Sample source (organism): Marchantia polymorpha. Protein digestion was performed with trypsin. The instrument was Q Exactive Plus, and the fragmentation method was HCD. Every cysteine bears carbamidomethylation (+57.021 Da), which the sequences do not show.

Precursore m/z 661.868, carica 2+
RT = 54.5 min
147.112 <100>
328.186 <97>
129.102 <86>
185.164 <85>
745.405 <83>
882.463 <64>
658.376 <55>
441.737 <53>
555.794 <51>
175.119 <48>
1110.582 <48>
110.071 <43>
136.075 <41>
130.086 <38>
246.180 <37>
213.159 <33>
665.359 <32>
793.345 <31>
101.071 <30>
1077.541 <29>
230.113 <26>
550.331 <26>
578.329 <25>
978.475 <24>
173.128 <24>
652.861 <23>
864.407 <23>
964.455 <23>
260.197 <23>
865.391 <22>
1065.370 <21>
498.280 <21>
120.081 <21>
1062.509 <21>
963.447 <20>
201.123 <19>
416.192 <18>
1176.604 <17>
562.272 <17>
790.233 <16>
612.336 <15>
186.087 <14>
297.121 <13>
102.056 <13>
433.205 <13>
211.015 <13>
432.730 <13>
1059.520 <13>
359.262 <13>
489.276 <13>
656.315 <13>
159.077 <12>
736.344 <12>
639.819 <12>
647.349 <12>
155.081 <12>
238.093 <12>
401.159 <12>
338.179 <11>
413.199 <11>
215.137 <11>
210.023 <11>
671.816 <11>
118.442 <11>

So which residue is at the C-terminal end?
It is lysine (K).

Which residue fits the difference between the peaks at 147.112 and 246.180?
Difference 99.068, in line with valine (V) (residue mass 99.068).

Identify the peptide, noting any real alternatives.
VIDLHSPSEVVK (99%)

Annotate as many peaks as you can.
147.112 [y1], 328.186 [b3], 129.102 [y1-H2O], 185.164 [a2], 745.405 [y7], 882.463 [y8], 658.376 [y6], 441.737 [y8^2+], 555.794 [y10^2+], 1110.582 [y10], 110.071 [imm H], 130.086 [y1-NH3], 246.180 [y2], 213.159 [b2], 665.359 [b6], 1077.541 [b10], 550.331 [a5], 578.329 [b5], 978.475 [b9], 652.861 [parent-H2O^2+], 498.280 [y9^2+], 1176.604 [b11], 612.336 [y11^2+], 102.056 [imm E], 432.730 [y8-H2O^2+], 489.276 [y9-H2O^2+], 647.349 [b6-H2O], 338.179 [int LHS], 413.199 [int PSEV]

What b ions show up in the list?
b2, b3, b5, b6, b9, b10 and b11.